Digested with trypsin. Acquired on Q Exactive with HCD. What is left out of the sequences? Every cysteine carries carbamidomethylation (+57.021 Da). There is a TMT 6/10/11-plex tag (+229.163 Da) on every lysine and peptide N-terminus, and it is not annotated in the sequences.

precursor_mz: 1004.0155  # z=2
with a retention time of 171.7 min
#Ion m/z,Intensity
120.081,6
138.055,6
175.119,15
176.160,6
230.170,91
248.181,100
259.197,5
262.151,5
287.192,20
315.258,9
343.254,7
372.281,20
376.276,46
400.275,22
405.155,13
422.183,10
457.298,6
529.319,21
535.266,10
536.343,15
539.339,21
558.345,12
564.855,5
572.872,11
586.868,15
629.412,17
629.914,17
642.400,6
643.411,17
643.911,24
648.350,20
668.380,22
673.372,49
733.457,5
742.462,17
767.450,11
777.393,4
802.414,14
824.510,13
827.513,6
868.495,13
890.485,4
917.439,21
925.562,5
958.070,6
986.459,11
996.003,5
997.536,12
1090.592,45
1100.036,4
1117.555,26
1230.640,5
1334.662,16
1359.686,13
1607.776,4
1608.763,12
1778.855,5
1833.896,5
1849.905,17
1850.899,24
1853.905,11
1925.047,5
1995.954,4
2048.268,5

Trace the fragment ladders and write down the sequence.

Precursor neutral mass is 2006.016 Da (m/z 1004.0155, charge state 2+).

y series, reading in from the C-terminus, initial value water plus a proton (19.018):
y1 175.119: +156.101 = R
y2 262.151: +87.032 = S
y3 422.183: +160.032 = C(+57.02)
y4 535.266: +113.083 = L/I
y5 648.350: +113.084 = L/I
y6 777.393: +129.043 = E
y7 890.485: +113.092 = L/I
y9 1090.592: +200.107 = tentatively L/I + S, or T + V, order unknown
y11 1334.662: +244.070 = tentatively D + E, or M(+15.99) + P, order unknown
Step from the last y ion to MH+: 672.36 = a gap (residues unknown)

From a start of one proton (1.007), the b ions read from the N-terminal end:
b1 287.192: +286.185 = G with the terminal +229.16
b2 400.275: +113.083 = L/I
b3 457.298: +57.023 = G
b4 558.345: +101.047 = T
b5 673.372: +115.027 = D
b6 802.414: +129.042 = E
b7 917.439: +115.025 = D
b9 1117.555: +200.116 = tentatively L/I + S, or T + V, order unknown
b10 1230.640: +113.085 = L/I
b11 1359.686: +129.046 = E

Result: GLGTDED(200.116 Da)LELLCSR, incomplete where a mass is shown. L = Leu or Ile.

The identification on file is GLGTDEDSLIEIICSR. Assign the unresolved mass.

SL accounts for the 200.116 gap (calc. 200.116).
Total: 2006.019 Da calculated, 2006.016 Da from the precursor.

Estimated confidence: high
Fragment assignments: 175.119: y1, 230.170: intact tag, 259.197: a1, 262.151: y2, 287.192: b1, 372.281: a2, 400.275: b2, 405.155: y3-NH3, 422.183: y3, 457.298: b3, 535.266: y4, 558.345: b4, 648.350: y5, 673.372: b5, 777.393: y6, 802.414: b6, 890.485: y7, 917.439: b7, 986.459: b8-H2O, 1090.592: y9, 1117.555: b9, 1230.640: b10, 1334.662: y11, 1359.686: b11